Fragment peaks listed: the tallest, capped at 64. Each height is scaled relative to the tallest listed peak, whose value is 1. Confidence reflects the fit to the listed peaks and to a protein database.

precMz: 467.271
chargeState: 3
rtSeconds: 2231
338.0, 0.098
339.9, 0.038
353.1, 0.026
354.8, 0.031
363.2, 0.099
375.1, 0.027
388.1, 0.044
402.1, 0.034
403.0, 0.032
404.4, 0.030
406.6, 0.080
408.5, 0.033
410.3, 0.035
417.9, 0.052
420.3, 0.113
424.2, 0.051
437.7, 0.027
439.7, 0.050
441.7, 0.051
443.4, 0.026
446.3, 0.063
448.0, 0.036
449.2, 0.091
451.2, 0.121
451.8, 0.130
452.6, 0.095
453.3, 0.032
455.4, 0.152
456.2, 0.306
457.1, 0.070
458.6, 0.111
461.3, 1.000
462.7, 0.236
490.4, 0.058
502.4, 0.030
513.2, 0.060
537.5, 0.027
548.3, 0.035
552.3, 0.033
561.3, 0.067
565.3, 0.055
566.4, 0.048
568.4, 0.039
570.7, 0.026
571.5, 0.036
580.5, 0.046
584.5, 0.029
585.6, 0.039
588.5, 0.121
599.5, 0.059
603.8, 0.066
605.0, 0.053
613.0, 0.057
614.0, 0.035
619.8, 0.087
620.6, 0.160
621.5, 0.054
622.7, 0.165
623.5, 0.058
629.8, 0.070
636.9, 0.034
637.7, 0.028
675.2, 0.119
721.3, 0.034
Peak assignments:
p-H2O+++: 461.3
b6++: 456.2
b3: 588.5
y6: 675.2
b5++: 420.3
b4++: 363.2
y6++: 338.0
y7++: 406.6
y3: 375.1
ID: [TMTpro]-VAIHNADLSR
Est. probability: 0.98
Modified residues: a TMTpro tag on the N-terminus
Calculated mass: 1398.7904 Da
Bonds covered: 5 of 9
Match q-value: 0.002
Organism: Homo sapiens

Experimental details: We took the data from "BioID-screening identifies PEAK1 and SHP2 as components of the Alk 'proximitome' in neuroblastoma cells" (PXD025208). The origin of the sample is Homo sapiens. Conditions of this sample: strain: neuroblastoma cell line expressing inducible ALK-BirA*; material: cells; extract: streptavidin pull-down of biotinylated proteins. The peptides come from proteins digested with trypsin. MS/MS on Orbitrap Fusion Lumos, fragmentation by CID. Expect fragment mass errors of up to 0.5 m/z.